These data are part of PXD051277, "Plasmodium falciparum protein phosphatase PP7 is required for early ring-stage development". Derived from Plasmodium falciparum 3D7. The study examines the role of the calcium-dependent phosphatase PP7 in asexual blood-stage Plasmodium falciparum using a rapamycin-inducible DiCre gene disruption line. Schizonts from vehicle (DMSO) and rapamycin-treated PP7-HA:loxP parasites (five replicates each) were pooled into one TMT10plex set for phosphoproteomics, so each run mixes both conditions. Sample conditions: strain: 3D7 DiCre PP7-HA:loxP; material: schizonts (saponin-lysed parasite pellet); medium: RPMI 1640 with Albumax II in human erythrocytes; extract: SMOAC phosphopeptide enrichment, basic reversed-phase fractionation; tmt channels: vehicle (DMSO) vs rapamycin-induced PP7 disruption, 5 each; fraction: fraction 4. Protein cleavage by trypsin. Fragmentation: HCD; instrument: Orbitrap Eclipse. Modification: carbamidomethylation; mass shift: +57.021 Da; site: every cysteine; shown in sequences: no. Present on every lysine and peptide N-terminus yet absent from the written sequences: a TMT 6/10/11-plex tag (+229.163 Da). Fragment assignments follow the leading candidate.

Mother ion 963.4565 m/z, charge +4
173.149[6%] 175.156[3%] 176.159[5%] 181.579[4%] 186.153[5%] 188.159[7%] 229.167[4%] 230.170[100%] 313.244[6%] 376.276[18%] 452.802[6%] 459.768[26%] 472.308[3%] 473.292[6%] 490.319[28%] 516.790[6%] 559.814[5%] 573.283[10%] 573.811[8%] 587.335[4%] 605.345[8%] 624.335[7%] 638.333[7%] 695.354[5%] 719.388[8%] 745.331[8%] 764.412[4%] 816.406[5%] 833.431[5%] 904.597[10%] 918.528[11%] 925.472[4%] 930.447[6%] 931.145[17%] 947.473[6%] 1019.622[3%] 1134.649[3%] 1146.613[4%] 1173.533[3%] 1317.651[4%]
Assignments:
mz,ion
230.170,cleaved tag
490.319,y2
459.768,b4++
376.276,y1
918.528,b4
605.345,y3
573.811,b6++
719.388,y4
638.333,b7++
930.447,y6-NH3
947.473,y6
516.790,b5++
473.292,y2-NH3
695.354,b8++
833.431,y5
816.406,y5-NH3
1146.613,b6
587.335,y3-H2O
472.308,y2-H2O
1173.533,y8-NH3
Proposed peptide: SKEDNNENNNDNKNNNDNENNNDNK - 90%
Mods: only the fixed ones | Molecular formula: C140[13C]16H248N46[15N]4O63 | Precursor mass error: -4.9 ppm | Matched intensity: 68% | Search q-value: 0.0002 | Organism: Plasmodium falciparum | Precursor neutral mass: 3849.797 Da